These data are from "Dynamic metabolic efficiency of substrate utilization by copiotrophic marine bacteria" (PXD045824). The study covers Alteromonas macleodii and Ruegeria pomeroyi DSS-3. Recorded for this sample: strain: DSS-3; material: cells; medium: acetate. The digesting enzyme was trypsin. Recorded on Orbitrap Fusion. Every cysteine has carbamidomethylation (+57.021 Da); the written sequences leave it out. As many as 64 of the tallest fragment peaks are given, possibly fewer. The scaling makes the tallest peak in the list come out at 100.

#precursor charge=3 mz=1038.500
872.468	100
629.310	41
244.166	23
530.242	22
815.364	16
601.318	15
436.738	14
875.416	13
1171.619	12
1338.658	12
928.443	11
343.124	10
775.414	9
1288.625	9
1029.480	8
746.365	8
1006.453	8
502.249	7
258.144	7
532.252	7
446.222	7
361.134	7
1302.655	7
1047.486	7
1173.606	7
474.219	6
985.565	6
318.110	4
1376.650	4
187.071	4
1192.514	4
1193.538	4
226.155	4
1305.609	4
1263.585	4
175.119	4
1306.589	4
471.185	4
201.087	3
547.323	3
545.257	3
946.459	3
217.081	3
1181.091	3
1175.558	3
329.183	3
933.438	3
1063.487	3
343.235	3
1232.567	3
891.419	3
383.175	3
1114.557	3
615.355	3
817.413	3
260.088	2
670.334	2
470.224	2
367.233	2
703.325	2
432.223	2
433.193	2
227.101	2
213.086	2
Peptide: TDSGIASYAAPEKDLYEMGEIPPMGFVPK
ID confidence: probable
Monoisotopic mass: 3112.4773 Da
Matched intensity: 59%
Bond coverage: 11 of 28
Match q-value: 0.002
Protein match: Crotonyl-CoA reductase (ccrA, Q5LXF6)
Species: Ruegeria pomeroyi
Termini: one end was not made by the enzyme
Identified fragments:
mz,ion
187.071,internal-GE
217.081,b2
226.155,y2-H2O
227.101,internal-PE
244.166,y2
258.144,internal-EK
260.088,internal-DSG
318.110,internal-EMG
329.183,internal-SGIA
343.124,b4-H2O
343.235,y3
361.134,b4
383.175,internal-PPMG
433.193,internal-PMGF
436.738,y8²⁺
446.222,a5
470.224,internal-PEKD
474.219,b5
530.242,internal-PPMGF
545.257,b6
547.323,y5
629.310,internal-PPMGFV
775.414,y7
872.468,y8
1171.619,y11
1302.655,y12